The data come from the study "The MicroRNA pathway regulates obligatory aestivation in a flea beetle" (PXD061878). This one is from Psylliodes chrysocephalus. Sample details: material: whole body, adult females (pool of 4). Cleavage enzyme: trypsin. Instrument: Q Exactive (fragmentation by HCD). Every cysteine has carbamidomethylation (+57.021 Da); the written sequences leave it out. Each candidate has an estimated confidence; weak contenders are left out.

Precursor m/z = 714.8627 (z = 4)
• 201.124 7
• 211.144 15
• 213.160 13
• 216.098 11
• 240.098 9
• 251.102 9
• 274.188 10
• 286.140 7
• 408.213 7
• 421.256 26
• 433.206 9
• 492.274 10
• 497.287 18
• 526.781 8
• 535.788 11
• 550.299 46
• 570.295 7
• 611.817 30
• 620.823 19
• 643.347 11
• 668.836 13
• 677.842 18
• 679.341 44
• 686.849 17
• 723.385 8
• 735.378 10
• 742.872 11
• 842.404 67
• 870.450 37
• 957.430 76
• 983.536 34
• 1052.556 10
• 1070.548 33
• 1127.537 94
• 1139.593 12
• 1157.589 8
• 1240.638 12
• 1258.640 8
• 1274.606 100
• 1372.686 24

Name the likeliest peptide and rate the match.
* IVFHPEFLSSTNPLFGLDYEEFVR (prob. 99%)

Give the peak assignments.
* 201.124 = internal LS
* 211.144 = internal PL
* 213.160 = b(2)
* 216.098 = internal TN
* 274.188 = y(2)
* 286.140 = internal GLD
* 421.256 = y(3)
* 433.206 = internal FGLD
* 492.274 = b(8)^2+
* 497.287 = b(4)
* 526.781 = b(9)-H2O^2+
* 535.788 = b(9)^2+
* 550.299 = y(4)
* 570.295 = b(10)-H2O^2+
* 620.823 = b(11)-H2O^2+
* 643.347 = internal PLFGLD
* 677.842 = b(12)-H2O^2+
* 679.341 = y(5)
* 686.849 = b(12)^2+
* 723.385 = b(6)
* 735.378 = b(13)^2+
* 742.872 = y(12)^2+
* 842.404 = y(6)
* 870.450 = b(7)
* 957.430 = y(7)
* 983.536 = b(8)
* 1052.556 = b(9)-H2O
* 1127.537 = y(9)
* 1139.593 = b(10)-H2O
* 1157.589 = b(10)
* 1240.638 = b(11)-H2O
* 1258.640 = b(11)
* 1274.606 = y(10)
* 1372.686 = b(12)